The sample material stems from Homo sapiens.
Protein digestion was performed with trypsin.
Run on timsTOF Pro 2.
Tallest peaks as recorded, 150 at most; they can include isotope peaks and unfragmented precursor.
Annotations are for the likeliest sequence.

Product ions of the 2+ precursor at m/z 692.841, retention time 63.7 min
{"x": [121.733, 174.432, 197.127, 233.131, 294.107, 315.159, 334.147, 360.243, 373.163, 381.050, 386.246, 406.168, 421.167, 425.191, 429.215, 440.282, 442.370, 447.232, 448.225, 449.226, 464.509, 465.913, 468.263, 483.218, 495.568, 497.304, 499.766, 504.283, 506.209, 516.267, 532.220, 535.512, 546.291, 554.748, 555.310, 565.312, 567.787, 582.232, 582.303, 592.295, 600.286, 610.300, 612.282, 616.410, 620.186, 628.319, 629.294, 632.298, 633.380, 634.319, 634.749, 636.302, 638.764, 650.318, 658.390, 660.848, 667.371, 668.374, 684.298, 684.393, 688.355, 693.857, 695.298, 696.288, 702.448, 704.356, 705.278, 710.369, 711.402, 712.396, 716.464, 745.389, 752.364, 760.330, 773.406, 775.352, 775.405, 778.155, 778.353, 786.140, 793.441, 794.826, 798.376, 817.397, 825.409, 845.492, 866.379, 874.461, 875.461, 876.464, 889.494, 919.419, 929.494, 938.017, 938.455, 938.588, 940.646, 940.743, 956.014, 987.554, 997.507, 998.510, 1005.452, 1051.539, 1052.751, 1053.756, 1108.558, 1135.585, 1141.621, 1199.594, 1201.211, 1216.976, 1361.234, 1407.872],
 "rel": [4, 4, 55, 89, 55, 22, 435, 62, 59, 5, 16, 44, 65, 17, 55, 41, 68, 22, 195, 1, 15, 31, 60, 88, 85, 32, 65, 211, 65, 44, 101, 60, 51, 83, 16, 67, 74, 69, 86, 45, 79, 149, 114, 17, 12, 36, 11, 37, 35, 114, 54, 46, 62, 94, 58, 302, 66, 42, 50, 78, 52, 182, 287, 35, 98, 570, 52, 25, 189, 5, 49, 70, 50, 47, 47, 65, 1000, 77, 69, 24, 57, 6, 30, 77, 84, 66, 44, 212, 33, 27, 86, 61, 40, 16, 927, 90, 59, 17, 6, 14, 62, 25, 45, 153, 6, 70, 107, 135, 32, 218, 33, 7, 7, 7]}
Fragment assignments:
504.283 → y4
704.356 → y6
775.405 → y7
938.455 → y8
1051.539 → y9
334.147 → b3
447.232 → b4
610.300 → b5
752.364 → b7
711.402 → y7-CH4SO
874.461 → y8-CH4SO
987.554 → y9-CH4SO
429.215 → b4-H2O
546.291 → b5-CH4SO
660.848 → prec-CH4SO²⁺
875.461 → y8-CH4SO isotope
876.464 → y8-CH4SO 2nd isotope
ID: SVM[+15.9949]LYAAEM[+15.9949]IPK (99%)
Modifications: oxidation on M3 and oxidation on M9; Formula: C61H101N13O19S2; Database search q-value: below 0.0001; Source protein: Signal recognition particle 19 kDa protein (SRP19, P09132); Protein's organism: Homo sapiens; Precursor neutral mass: 1383.667 Da; Residues the ladder does not order: S1-M3, M9-K12